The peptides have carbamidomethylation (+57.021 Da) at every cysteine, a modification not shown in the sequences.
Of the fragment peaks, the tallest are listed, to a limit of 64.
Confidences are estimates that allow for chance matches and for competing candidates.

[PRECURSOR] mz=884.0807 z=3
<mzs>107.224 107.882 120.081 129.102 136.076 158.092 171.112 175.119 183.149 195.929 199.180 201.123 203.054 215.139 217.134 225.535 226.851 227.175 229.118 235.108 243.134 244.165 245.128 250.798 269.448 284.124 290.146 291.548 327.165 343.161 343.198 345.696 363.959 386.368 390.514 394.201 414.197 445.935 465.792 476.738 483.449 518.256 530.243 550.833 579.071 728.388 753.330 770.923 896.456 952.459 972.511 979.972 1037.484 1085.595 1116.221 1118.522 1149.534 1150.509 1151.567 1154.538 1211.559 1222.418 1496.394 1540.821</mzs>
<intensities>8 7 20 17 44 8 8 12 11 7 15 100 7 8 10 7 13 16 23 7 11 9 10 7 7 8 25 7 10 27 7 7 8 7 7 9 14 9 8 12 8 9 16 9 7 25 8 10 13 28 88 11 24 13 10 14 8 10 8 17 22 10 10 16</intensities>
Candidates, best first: {"DINAYN(deam)CEEPTEKLPFPIIDDR": 0.98}
Modifications: deamidation on N6; Formula: C116H176N28O41S; Calculated mass: 2649.2268 Da; Precursor error: -2.5 ppm; Share of listed intensity explained: 59%; Cleavages seen: 12 of 21; Protein match: Peroxiredoxin-6 (PRDX6, P30041); Residues: 85-106; Precursor neutral mass: 2649.220 Da; Order not fixed by the main ion series: D1-I2, C7-E9, P10-K13, P15-F16, P17-I18, I19-D20
Peak assignments: 175.119: y1 | 290.146: y2 | 518.256: y4 | 728.388: y6 | 972.511: y8 | 1085.595: y9 | 1540.821: y13 | 770.923: y13^2 | 979.972: y16^2 | 1037.484: y17^2 | 1154.538: y19^2 | 1211.559: y20^2 | 229.118: b2 | 343.161: b3 | 414.197: b4 | 158.092: y1-17 | 201.123: a2 | 199.180: internal II-28 | 217.134: internal PF-28 | 227.175: internal II | 235.108: internal AY | 245.128: internal PF | 120.081: immonium F | 136.076: immonium Y

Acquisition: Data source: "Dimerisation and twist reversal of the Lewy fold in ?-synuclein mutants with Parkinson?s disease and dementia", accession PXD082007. Sample origin: Homo sapiens. Sample details: material: brain; extract: sarkosyl-insoluble fraction; clinical group: Parkinson's disease; method: label-free LC-MS/MS, Q Exactive Plus. Enzymatic digestion was performed using trypsin. The technique used to fragment the peptides was HCD.